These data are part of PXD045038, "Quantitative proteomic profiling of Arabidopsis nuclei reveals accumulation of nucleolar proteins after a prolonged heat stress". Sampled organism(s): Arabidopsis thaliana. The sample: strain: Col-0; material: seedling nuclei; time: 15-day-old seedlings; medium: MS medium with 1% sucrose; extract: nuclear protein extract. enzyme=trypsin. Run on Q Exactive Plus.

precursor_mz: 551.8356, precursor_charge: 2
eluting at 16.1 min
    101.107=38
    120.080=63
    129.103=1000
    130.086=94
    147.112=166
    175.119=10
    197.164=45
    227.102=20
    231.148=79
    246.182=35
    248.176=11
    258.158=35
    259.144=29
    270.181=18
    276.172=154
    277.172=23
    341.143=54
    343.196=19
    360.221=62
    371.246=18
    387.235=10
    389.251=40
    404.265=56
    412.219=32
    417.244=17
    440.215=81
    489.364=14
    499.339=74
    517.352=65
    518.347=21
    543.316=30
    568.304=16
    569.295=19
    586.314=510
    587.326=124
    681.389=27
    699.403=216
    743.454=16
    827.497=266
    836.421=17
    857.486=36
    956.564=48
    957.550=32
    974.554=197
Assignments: 129.10 = y1-H2O, 586.31 = y5, 827.50 = y7, 699.40 = y6, 974.55 = y8, 147.11 = y1, 276.17 = b2, 130.09 = y1-NH3, 440.22 = int PENV, 499.34 = b4-H2O, 517.35 = b4, 120.08 = imm(F), 360.22 = y3, 404.27 = b3, 341.14 = int PEN, 956.56 = b8, 389.25 = int FKL, 101.11 = a1, 857.49 = b7, 258.16 = b2-H2O, 246.18 = y2, 957.55 = y8-NH3, 543.32 = parent-NH3++, 259.14 = b2-NH3, 681.39 = y6-H2O, 227.10 = int PE, 569.30 = y5-NH3, 343.20 = y3-NH3, 743.45 = b6, 568.30 = y5-H2O, 248.18 = a2, 387.24 = b3-NH3
Call: KFKLPENVK
Match probability: 99%
PTMs: none; Molecular formula: C52H87N13O13; Explained intensity: 89%; Precursor neutral mass: 1101.657 Da